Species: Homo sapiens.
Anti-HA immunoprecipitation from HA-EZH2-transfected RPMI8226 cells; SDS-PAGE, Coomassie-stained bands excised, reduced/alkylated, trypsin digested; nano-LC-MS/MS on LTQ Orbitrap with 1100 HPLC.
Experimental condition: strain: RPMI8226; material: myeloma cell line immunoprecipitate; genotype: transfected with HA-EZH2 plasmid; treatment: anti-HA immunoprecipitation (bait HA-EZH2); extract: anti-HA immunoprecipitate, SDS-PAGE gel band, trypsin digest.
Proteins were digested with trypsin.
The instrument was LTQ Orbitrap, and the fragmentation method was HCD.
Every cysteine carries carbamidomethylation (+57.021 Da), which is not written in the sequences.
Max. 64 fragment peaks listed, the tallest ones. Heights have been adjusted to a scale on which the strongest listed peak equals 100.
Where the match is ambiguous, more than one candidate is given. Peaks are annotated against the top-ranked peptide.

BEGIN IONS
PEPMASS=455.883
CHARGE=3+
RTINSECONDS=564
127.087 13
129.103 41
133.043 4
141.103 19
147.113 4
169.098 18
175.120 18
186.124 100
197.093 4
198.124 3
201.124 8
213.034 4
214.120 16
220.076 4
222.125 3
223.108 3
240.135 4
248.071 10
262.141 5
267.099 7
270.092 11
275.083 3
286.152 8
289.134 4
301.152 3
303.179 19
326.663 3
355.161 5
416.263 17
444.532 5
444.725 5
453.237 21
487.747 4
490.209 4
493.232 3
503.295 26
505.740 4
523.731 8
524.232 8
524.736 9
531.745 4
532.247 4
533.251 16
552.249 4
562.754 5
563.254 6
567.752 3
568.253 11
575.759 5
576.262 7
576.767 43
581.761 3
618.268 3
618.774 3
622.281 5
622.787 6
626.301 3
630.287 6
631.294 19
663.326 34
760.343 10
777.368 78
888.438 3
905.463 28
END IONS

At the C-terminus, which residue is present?
R, that is, arginine.

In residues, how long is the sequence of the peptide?
Residues: 11.

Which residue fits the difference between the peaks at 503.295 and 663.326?
Spacing 160.031 -> cysteine (C) with carbamidomethylation, residue mass 160.031.

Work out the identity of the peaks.
y1 at 175.120, y2 at 303.179, y3 at 416.263, y4 at 503.295, y5 at 663.326, y6 at 777.368, y7 at 905.463, y7++ at 453.237, y8++ at 533.251, y9++ at 576.767, y10++ at 626.301, b2 at 214.120, b3 at 301.152, y2-NH3 at 286.152, y6-NH3 at 760.343, y7-NH3 at 888.438, y7-NH3++ at 444.725, y8-NH3++ at 524.736, y9-NH3++ at 568.253, b2-NH3 at 197.093, b9-NH3++ at 523.731, a2 at 186.124, internal SI at 201.124, internal SC-CO at 220.076, internal SC at 248.071, internal NC at 275.083, internal CK at 289.134, internal SCKN at 490.209, Imm-C(cam) at 133.043, b9-NH3++ isotope at 524.232

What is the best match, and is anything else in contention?
NVSCKNCSIQR, near certain, 99%

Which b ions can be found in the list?
b2 and b3.